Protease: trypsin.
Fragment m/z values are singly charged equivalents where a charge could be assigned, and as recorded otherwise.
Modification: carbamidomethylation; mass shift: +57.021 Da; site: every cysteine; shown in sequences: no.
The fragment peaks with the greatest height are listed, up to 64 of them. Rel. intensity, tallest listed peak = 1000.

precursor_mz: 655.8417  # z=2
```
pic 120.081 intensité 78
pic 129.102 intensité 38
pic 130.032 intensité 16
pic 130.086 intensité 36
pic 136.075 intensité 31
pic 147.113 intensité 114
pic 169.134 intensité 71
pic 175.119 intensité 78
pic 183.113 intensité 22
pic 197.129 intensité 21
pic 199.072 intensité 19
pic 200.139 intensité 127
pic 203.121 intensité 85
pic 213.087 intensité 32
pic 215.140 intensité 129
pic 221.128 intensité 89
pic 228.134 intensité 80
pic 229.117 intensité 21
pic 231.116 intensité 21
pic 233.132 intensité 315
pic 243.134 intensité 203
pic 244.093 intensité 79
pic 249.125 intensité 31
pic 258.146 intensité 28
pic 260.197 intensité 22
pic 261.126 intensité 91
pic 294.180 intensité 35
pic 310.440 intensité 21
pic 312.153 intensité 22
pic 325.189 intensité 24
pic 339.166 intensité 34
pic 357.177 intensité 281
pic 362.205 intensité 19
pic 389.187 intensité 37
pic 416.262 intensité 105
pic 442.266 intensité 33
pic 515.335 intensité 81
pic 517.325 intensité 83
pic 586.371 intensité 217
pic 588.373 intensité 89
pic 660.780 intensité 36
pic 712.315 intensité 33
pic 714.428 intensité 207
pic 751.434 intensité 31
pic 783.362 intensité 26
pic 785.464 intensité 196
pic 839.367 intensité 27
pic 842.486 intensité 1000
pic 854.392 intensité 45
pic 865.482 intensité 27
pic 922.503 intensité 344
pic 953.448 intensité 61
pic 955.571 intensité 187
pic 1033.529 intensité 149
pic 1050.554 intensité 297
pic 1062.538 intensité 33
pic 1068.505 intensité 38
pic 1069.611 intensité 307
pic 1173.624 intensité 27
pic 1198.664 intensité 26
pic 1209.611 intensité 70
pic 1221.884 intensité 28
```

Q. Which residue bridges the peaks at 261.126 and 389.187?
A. A residue mass of 128.059, that of glutamine (Q), matches the observed gap of 128.061.

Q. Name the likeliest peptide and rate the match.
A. M(ox)LQGNYAGSLLK [very high]

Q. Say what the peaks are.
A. {"129.102": "y1-18", "130.086": "y1-17", "136.075": "Y immonium", "147.113": "y1", "197.129": "b2-64", "233.132": "a2", "258.146": "int. GSL", "260.197": "y2", "261.126": "b2", "325.189": "b3-64", "389.187": "b3", "517.325": "y5", "588.373": "y6", "751.434": "y7", "865.482": "y8", "922.503": "y9", "1033.529": "y10-17", "1050.554": "y10"}

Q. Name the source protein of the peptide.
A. CCA tRNA nucleotidyltransferase 1, mitochondrial-like (LOC113506729, A0A7E5WYV7, Trichoplusia ni), residues 263 to 274; it is shared, with other genes numbering 1.